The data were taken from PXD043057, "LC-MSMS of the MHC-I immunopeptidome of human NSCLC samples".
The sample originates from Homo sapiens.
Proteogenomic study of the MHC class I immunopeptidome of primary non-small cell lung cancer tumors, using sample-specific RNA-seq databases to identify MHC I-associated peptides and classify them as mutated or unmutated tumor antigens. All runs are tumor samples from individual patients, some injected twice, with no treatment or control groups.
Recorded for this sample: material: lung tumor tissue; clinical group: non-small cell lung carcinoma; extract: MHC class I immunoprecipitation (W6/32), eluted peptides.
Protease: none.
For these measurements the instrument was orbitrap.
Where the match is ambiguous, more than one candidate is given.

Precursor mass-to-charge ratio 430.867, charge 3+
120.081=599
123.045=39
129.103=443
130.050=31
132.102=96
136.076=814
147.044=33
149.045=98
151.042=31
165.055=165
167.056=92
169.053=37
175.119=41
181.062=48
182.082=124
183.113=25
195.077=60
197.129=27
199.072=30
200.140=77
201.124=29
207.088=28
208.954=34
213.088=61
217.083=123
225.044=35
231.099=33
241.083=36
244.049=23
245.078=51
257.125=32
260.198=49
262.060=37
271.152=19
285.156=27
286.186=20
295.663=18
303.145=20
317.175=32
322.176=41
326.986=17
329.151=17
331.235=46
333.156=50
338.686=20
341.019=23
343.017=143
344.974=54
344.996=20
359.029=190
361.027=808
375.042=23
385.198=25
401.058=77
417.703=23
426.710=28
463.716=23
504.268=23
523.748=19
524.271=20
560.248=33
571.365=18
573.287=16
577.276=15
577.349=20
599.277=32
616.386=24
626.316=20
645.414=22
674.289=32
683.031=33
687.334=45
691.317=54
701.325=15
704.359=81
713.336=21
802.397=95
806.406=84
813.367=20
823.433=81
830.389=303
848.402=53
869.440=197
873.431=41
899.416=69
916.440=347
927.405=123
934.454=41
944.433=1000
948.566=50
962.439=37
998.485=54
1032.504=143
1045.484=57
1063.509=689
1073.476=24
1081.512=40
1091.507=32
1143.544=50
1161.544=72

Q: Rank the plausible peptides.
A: EEYRNRNFY
Probability: 99%
Competing matches: none found

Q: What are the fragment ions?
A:
944.43,b7-H2O
136.08,Imm-Y
120.08,Imm-F
830.39,b6-H2O
869.44,y6
1032.50,y7
182.08,y1
1161.54,y8
848.40,b6
1143.54,y8-H2O
934.45,a7
962.44,b7
241.08,b2-H2O
231.10,a2
560.25,b4-H2O
1091.51,b8-H2O
674.29,b5-H2O
426.71,y6-NH3 2+
385.20,int. NRN
713.34,y5
329.15,y2

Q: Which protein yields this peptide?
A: Unconventional myosin-Ib (MYO1B, O43795), residues 70 to 78.

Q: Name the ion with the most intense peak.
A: What appears at m/z 944.433 is b7-H2O, namely the first 7 residues (EEYRNRN), charge 1+ after loss of water.

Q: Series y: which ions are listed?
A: y1, y2, y5, y6, y7 and y8.